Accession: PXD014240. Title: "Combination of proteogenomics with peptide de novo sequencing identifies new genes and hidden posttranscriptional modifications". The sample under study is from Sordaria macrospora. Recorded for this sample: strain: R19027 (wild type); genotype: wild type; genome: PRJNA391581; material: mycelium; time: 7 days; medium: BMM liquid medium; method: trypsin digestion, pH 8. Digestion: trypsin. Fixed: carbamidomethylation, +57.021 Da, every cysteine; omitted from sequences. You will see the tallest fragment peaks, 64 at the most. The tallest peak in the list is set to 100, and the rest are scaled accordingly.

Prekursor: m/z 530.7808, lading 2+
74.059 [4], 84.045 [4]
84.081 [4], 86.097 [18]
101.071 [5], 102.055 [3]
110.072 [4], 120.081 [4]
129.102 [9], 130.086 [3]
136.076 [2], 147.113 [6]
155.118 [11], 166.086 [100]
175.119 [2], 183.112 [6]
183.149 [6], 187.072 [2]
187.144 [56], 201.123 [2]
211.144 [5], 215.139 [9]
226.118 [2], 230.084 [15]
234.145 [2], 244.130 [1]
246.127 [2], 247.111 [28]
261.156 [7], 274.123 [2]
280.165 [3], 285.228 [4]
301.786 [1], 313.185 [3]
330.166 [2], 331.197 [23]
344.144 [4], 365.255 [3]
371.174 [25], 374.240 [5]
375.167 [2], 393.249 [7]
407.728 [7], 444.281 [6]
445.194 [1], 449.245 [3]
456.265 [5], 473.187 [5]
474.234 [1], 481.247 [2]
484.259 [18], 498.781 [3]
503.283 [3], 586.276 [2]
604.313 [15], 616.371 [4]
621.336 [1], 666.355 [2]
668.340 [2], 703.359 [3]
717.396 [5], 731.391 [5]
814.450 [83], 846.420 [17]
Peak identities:
| m/z | ion |
|---|---|
| 147.113 | y1 |
| 261.156 | y2 |
| 374.240 | y3 |
| 503.283 | y4 |
| 616.371 | y5 |
| 731.391 | y6 |
| 846.420 | y7 |
| 215.139 | b2 |
| 330.166 | b3 |
| 445.194 | b4 |
| 129.102 | y1-H2O |
| 130.086 | y1-NH3 |
| 244.130 | y2-NH3 |
| 74.059 | a1 |
| 187.144 | a2 |
| 344.144 | int. LDD |
| 473.187 | int. DDIE |
| 84.045 | immonium E-H2O |
| 84.081 | immonium K-NH3 |
| 86.097 | immonium L/I |
| 102.055 | immonium E |
Top candidate: TLDDIELNK
Estimated confidence: 0.99
Modified residues: none
Molecular formula: C45H77N11O18
Calculated monoisotopic mass: 1059.5448 Da
Error: +2.1 ppm
Share of listed intensity explained: 28%
Source protein: Eukaryotic translation initiation factor 3 subunit L (SMACR_00095, A0A8S8ZTP2)
Neutral mass: 1059.547 Da
Residues whose order the peaks leave open: T1-L2